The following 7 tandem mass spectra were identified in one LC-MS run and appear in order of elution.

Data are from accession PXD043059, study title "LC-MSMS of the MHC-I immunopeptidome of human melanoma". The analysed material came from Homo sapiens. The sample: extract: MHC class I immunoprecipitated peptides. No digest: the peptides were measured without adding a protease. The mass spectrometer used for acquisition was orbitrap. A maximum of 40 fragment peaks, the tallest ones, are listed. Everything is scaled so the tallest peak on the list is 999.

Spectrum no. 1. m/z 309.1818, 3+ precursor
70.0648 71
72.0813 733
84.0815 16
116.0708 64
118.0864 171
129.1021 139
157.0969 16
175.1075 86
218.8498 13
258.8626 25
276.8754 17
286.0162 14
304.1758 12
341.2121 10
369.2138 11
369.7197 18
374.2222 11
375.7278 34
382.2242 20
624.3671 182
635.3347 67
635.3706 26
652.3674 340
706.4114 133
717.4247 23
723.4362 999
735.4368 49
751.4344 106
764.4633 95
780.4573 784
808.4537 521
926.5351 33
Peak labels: 70.0648 imm P, 72.0813 imm V, 118.0864 y1, 157.0969 y2-H2O, 175.1075 y2, 624.3671 a7, 635.3347 b7-NH3, 652.3674 b7, 723.4362 a8, 751.4344 b8, 780.4573 a9, 808.4537 b9
Call: APRRGGGVGV - high
PTMs: none

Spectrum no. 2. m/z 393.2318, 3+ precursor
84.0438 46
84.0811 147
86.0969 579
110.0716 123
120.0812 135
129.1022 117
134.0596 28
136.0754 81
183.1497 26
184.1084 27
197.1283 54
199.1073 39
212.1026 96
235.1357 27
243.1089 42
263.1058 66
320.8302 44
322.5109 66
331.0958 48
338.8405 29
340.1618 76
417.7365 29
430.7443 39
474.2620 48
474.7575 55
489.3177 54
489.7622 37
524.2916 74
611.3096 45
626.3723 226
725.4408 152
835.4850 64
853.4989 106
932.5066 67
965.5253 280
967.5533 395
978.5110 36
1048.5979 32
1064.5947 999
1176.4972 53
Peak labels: 84.0438 imm Q-NH3, 84.0811 imm K-NH3, 86.0969 imm L/I, 110.0716 imm H, 183.1497 a2, 184.1084 PN-CO internal, 212.1026 PN internal, 243.1089 NQ internal, 340.1618 PNQ internal, 489.3177 y4, 524.2916 y9-NH3++, 626.3723 y5, 725.4408 y6, 835.4850 y7-H2O, 853.4989 y7, 1064.5947 y9
Call: LPNQVHRKSV - very high
PTMs: none

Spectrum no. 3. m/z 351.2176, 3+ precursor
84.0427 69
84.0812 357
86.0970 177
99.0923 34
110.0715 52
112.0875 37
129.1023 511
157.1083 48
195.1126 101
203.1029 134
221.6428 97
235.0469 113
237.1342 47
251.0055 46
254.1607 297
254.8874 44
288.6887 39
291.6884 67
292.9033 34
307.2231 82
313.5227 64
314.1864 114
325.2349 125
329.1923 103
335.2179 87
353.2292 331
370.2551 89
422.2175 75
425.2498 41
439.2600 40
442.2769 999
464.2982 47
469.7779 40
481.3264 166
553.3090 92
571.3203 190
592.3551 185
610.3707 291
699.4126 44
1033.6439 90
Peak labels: 84.0812 imm K-NH3, 86.0970 imm L/I, 112.0875 imm R-NH3, 221.6428 y4++, 237.1342 b2-NH3, 254.1607 b2, 325.2349 a3, 335.2179 b3-H2O, 353.2292 b3, 425.2498 y4-NH3, 439.2600 y8-H2O++, 442.2769 y4, 464.2982 b4-NH3, 481.3264 b4, 553.3090 y5-H2O, 571.3203 y5, 592.3551 b5-H2O, 610.3707 b5, 699.4126 y6
Call: RPVKEPRGL - very high
PTMs: none

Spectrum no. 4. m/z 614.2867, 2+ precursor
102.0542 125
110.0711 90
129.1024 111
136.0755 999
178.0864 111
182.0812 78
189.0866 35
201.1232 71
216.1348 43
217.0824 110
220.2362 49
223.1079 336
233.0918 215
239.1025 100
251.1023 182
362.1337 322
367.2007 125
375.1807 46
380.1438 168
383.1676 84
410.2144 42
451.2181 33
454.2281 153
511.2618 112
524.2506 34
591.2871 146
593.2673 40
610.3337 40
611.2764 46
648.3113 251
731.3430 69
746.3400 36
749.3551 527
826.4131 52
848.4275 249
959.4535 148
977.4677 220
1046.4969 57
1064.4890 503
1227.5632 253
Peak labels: 102.0542 imm E, 110.0711 imm H, 136.0755 imm Y, 182.0812 y1, 189.0866 SE-CO internal, 201.1232 VT internal, 216.1348 SK internal, 217.0824 SE internal, 223.1079 a2, 233.0918 b2-H2O, 239.1025 y2, 251.1023 b2, 362.1337 b3-H2O, 367.2007 y3, 375.1807 y7++, 380.1438 b3, 383.1676 TGHS internal, 410.2144 GHSK internal, 454.2281 y4, 591.2871 y5, 648.3113 y6, 731.3430 y7-H2O, 749.3551 y7, 848.4275 y8, 959.4535 y9-H2O, 977.4677 y9, 1046.4969 b10, 1064.4890 y10, 1227.5632 prec
Call: YSEVTGHSKGY - very high
PTMs: none

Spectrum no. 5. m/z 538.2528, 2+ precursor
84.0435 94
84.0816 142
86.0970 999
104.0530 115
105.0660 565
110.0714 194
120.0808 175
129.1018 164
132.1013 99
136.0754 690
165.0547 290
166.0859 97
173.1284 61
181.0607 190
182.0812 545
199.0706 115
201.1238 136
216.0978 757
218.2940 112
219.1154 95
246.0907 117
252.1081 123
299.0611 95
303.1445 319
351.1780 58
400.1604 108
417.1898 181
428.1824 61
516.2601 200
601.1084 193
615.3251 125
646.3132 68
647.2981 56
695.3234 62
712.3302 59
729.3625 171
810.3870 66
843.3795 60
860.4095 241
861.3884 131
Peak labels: 84.0435 imm Q-NH3, 104.0530 imm M, 110.0714 imm H, 120.0808 imm F, 166.0859 y1, 199.0706 b2-NH3, 216.0978 b2, 303.1445 y2, 351.1780 VNH internal, 400.1604 y3-NH3, 417.1898 y3, 516.2601 y4, 615.3251 y5, 729.3625 y6, 843.3795 y7-NH3, 860.4095 y7
Call: SQMNVVNHF - very high
PTMs: none

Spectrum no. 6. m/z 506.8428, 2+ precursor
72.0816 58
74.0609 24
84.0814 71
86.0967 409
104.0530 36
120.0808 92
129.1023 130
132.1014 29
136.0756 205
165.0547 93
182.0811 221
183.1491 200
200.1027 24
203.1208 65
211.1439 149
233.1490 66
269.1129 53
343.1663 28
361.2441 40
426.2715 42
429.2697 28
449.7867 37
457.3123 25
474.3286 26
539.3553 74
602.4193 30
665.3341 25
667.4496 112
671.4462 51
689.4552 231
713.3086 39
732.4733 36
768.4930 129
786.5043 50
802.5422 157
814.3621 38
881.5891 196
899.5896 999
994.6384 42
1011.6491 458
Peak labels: 74.0609 imm T, 84.0814 imm K-NH3, 86.0967 imm L/I, 132.1014 y1, 183.1491 a2, 211.1439 b2, 233.1490 y2, 361.2441 y3, 426.2715 PLSK internal, 457.3123 SKIK internal, 474.3286 y4, 539.3553 b5, 602.4193 y5, 667.4496 PLSKIK internal, 671.4462 y6-H2O, 689.4552 y6, 802.5422 y7, 881.5891 b8, 899.5896 y8
Call: IPLSKIKTL - very high
PTMs: none

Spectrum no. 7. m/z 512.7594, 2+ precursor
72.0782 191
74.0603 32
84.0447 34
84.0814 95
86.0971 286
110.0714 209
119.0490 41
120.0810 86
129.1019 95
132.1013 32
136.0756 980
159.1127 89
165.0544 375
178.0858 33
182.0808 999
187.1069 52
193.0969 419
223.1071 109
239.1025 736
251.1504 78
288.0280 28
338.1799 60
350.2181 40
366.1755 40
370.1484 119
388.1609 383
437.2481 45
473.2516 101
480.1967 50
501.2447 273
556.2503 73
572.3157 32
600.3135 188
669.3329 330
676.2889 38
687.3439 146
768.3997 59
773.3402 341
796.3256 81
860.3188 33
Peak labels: 86.0971 imm L/I, 110.0714 imm H, 136.0756 imm Y, 159.1127 VS-CO internal, 182.0808 y1, 187.1069 VS internal, 223.1071 a2, 239.1025 y2, 251.1504 HL internal, 338.1799 SHL internal, 350.2181 HLV internal, 370.1484 b3-H2O, 388.1609 b3, 437.2481 SHLV internal, 473.2516 a4, 501.2447 b4, 572.3157 a5, 600.3135 b5, 669.3329 b6-H2O, 687.3439 b6, 768.3997 b7-H2O
Call: YSHLVSVGY - very high
PTMs: none